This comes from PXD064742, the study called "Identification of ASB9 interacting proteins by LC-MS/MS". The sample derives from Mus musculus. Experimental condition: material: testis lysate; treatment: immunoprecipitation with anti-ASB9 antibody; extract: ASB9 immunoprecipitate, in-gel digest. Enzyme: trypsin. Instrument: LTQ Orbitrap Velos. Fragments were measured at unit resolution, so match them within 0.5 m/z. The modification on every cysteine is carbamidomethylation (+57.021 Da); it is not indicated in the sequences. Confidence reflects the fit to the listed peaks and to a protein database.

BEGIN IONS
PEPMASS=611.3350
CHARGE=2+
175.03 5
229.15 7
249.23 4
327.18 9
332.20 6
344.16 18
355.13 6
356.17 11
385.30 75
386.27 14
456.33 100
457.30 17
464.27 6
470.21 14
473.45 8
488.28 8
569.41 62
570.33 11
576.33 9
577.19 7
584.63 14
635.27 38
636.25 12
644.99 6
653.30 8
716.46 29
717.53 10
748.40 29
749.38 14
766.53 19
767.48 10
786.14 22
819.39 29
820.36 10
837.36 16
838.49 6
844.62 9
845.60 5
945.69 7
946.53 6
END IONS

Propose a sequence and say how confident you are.
#1 EFTQFLAPLR (0.99)

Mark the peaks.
[(175.03, "y1"), (249.23, "a2"), (385.30, "y3"), (386.27, "y3 iso1"), (456.33, "y4"), (457.30, "y4 iso1"), (464.27, "y8-H2O^2+"), (473.45, "y8^2+"), (488.28, "b4-H2O"), (569.41, "y5"), (570.33, "y5 iso1"), (635.27, "b5-H2O"), (636.25, "b5-H2O iso1"), (653.30, "b5"), (716.46, "y6"), (717.53, "y6 iso1"), (748.40, "b6-H2O"), (766.53, "b6"), (767.48, "b6 iso1"), (819.39, "b7-H2O"), (820.36, "b7-H2O iso1"), (837.36, "b7"), (838.49, "b7 iso1"), (844.62, "y7"), (845.60, "y7 iso1"), (945.69, "y8")]

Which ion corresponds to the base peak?
The peak at m/z 456.33 belongs to y4, i.e. the last 4 residues (APLR), charge 1+.

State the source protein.
Protein tyrosine phosphatase domain-containing protein 1 (Ptpdc1, Q6NZK8), residues 239 to 248.